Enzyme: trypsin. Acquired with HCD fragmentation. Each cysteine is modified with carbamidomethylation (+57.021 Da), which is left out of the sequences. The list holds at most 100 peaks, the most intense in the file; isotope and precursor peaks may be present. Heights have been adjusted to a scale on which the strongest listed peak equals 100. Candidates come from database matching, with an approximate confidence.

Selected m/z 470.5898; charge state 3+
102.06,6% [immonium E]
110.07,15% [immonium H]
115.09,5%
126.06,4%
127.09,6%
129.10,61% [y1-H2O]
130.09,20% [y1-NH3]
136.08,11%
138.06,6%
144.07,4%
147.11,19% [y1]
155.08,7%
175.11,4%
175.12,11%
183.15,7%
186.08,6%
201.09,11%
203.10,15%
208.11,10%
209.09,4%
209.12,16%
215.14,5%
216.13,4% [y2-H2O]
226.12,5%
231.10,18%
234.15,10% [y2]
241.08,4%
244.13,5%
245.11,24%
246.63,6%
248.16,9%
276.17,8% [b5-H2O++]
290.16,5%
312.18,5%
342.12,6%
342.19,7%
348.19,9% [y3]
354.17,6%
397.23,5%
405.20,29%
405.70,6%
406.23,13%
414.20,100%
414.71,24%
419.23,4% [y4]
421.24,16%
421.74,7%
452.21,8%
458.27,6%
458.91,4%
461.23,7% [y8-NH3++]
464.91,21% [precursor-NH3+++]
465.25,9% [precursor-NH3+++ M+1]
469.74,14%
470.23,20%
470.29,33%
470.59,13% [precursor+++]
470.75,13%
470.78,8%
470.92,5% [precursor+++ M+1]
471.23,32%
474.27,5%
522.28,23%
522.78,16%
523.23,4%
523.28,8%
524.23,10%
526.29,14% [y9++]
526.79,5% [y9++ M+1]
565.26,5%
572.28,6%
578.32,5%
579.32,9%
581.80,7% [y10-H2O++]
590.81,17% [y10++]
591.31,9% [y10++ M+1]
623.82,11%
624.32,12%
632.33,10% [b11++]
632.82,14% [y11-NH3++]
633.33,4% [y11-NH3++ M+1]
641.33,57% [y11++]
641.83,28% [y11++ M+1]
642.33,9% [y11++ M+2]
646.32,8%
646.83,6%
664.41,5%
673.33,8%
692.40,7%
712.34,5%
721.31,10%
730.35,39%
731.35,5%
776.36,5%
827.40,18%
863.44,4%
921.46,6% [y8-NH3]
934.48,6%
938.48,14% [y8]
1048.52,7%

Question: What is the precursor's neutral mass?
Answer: 1408.748 Da, the result of (m/z minus 1.00728) times 3.

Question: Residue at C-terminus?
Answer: Lysine, written K.

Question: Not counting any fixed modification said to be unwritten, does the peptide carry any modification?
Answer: No modifications to list.

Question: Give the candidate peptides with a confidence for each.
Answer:
1) KTELPREHANSK - 0.99

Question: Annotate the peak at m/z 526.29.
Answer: The peak at m/z 526.29 is y9++: the last 9 residues (LPREHANSK), charge 2+.

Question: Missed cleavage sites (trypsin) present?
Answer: Missed cleavages: 2; C-terminal to K1 and R6.

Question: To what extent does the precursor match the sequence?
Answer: Calc. m/z 470.5880, error +3.8 ppm.